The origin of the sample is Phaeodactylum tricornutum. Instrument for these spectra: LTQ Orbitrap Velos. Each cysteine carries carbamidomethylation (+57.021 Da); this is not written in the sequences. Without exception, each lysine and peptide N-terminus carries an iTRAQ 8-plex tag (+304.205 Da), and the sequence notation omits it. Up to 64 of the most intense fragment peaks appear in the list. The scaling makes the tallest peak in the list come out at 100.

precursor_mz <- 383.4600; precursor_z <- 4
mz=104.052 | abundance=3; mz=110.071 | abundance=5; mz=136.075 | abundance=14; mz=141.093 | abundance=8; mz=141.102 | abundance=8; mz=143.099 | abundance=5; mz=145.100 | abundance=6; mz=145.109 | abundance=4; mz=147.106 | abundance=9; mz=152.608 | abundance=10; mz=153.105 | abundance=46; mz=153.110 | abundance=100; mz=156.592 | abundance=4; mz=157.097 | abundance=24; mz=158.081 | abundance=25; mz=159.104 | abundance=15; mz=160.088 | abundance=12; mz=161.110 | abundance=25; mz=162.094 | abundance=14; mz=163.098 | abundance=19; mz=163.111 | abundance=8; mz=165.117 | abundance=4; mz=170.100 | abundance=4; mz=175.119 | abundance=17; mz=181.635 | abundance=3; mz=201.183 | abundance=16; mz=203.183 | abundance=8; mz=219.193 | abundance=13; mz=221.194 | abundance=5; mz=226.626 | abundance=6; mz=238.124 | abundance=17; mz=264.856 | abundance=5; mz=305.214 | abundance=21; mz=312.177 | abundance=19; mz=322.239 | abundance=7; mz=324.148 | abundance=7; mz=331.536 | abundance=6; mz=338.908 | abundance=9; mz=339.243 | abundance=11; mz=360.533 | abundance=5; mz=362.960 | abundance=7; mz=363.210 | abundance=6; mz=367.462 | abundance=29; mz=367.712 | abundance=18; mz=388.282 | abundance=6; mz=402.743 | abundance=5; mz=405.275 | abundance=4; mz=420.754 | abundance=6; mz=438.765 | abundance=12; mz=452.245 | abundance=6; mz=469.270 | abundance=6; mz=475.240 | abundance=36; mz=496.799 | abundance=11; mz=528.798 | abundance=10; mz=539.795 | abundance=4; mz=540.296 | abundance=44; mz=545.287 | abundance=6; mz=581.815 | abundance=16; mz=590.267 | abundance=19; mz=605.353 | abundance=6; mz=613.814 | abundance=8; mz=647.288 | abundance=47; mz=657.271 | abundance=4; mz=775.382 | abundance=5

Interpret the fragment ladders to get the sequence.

In neutral form, the 4+ precursor at m/z 383.4600 has a mass of 1529.811 Da.

From a start of water plus a proton (19.018), the y ions read from the C-terminal end:
y1 175.119: +156.101 = R
y2 312.177: +137.058 = H
y3 475.240: +163.063 = Y
y4 590.267: +115.027 = D
y5 647.288: +57.021 = G
Interval from the last y ion to the full peptide (MH+): 883.53 = a mass that would fit K(+304.21) + M(+15.99), after taking off the terminal +304.21

Together the steps give {883.53}GDYHR, with each open stretch written as its mass.

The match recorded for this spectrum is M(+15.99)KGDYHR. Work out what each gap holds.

883.53 Da is (+304.21)-M(+15.99)K(+304.21), whose residues add up to 883.541.
The peptide's calculated mass is 1529.823 Da.

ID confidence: 99%
Fragment ions:
- imm M, 104.05
- imm H, 110.07
- imm Y, 136.08
- y2++, 156.59
- y1+, 175.12
- y3++, 238.12
- whole tag, 305.21
- y2+, 312.18
- y5++, 324.15
- y6+++, 360.53
- prec-CH4SO++++, 367.46
- prec-CH4SO++++ isotope, 367.71
- b1+, 452.25
- y3+, 475.24
- b4++, 528.80
- y6++, 540.30
- y4+, 590.27
- KGD internal, 605.35
- y5+, 647.29